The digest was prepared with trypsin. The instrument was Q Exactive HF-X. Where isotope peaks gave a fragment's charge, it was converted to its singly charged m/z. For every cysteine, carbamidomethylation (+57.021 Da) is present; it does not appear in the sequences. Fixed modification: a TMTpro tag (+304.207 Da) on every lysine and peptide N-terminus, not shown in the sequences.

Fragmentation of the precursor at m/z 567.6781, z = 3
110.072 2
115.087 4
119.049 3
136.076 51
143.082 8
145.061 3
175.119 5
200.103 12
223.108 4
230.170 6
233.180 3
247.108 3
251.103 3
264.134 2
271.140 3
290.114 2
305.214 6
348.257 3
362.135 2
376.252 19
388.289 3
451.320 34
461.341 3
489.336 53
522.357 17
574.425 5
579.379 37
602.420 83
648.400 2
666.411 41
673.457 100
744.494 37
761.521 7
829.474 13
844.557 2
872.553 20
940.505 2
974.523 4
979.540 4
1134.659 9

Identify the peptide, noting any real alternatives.
ALIAAQYSGAK
Match probability: 99%

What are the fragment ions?
451.320 (y1) | 522.357 (y2) | 579.379 (y3) | 666.411 (y4) | 829.474 (y5) | 376.252 (b1) | 489.336 (b2) | 602.420 (b3) | 673.457 (b4) | 744.494 (b5) | 872.553 (b6) | 648.400 (y4-H2O) | 940.505 (y6-NH3) | 348.257 (a1) | 461.341 (a2) | 574.425 (a3) | 844.557 (a6) | 115.087 (internal-AA-CO) | 143.082 (internal-AA) | 145.061 (internal-SG) | 200.103 (internal-AQ) | 223.108 (internal-YS-CO) | 251.103 (internal-YS) | 271.140 (internal-AAQ) | 136.076 (Imm-Y) | 305.214 (cleaved tag)

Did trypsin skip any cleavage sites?
No, none.

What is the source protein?
Elongation factor 1-gamma isoform X1 (EEF1G, A0A9F2R988), residues 19 to 29.

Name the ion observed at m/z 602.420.
The m/z 602.420 peak is b3, meaning the first 3 residues (ALI), charge 1+.